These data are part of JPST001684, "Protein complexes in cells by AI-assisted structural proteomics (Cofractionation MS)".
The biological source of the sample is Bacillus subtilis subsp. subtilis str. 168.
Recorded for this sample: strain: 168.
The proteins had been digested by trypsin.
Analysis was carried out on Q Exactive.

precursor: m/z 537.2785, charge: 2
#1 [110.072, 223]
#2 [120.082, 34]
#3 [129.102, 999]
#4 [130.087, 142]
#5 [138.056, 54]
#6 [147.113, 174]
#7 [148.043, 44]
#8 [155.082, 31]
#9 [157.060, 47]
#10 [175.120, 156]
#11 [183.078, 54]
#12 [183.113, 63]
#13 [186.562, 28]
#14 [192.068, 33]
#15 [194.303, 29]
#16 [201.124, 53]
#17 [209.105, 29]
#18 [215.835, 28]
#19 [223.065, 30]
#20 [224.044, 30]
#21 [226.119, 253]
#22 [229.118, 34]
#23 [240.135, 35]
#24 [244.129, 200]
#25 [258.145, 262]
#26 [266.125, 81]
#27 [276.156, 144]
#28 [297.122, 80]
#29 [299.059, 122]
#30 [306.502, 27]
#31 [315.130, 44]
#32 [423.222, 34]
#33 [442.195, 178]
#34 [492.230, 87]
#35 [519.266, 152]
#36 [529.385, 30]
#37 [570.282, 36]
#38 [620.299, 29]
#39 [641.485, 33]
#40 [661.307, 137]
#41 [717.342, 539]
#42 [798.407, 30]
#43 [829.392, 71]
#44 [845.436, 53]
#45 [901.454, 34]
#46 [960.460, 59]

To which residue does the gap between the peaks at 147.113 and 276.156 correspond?
The gap comes to 129.043. The residue that fits is glutamate (E), residue mass 129.043.

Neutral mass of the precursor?
1072.542 Da, obtained as 2 × (m/z − 1.00728).

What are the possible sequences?
IDKPQTDEK - firm

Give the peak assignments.
y1 147.113
y2 276.156
y4 492.230
y6 717.342
y7 845.436
y7²⁺ 423.222
y8 960.460
b2 229.118
b7 798.407
y1-H2O 129.102
y1-NH3 130.087
y2-H2O 258.145
a2 201.124
PQTD internal 442.195

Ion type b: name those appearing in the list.
b2 and b7.

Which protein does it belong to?
Gluconokinase (gntK, P12011), residues 269 to 277.

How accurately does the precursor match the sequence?
Using the theoretical m/z of 537.2773, one obtains an error of +2.2 ppm.

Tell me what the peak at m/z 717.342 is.
The peak at m/z 717.342 belongs to y6, i.e. the last 6 residues (PQTDEK), charge 1+.